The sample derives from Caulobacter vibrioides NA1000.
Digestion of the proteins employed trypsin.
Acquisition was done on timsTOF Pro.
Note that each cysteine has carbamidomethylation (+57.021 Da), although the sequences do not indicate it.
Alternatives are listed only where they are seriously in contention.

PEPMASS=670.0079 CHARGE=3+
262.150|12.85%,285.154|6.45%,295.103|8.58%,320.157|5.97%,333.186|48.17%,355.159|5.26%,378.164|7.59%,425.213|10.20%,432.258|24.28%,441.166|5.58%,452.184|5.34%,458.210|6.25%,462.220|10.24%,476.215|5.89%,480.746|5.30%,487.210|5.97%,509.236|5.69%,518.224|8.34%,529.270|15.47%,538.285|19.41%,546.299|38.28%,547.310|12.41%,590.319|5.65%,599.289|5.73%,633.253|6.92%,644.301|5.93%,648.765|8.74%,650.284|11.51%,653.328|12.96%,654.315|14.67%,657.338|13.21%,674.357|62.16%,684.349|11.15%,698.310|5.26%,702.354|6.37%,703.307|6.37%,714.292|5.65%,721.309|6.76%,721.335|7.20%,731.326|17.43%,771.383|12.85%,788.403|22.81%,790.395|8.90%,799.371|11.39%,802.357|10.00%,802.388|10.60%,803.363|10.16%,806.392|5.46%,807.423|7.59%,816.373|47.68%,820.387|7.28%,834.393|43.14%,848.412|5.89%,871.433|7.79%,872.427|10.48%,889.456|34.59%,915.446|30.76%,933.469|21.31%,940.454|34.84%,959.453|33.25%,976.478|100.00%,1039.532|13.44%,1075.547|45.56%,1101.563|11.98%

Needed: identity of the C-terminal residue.
Arginine, written R.

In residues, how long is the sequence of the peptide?
19 amino acid residues.

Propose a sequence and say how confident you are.
- LANGSIDYVVSTNQNVASR (confidence 0.99)

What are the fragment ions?
262.15 y2 +SR, 333.19 y3 +A, 432.26 y4 +V, 546.30 y5 +N, 674.36 y6 +Q, 788.40 y7 +N, 889.46 y8 +T, 976.48 y9 +S, 1075.55 y10 +V, 538.29 y10^2, 834.39 b8, 933.47 b9 +V, 529.27 y5-17, 657.34 y6-17, 771.38 y7-17, 871.43 y8-18, 872.43 y8-17, 959.45 y9-17, 425.21 b5-18, 653.33 b7-18, 654.32 b7-17, 816.37 b8-18, 915.45 b9-18, 1101.56 b11-18, 285.15 int NVA, 378.16 int DYV

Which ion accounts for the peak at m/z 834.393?
m/z 834.393: b8, the first 8 residues (LANGSIDY), charge 1+.

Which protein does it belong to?
TonB-dependent receptor (CCNA_02910, A0A0H3CBS1), residues 787 to 805.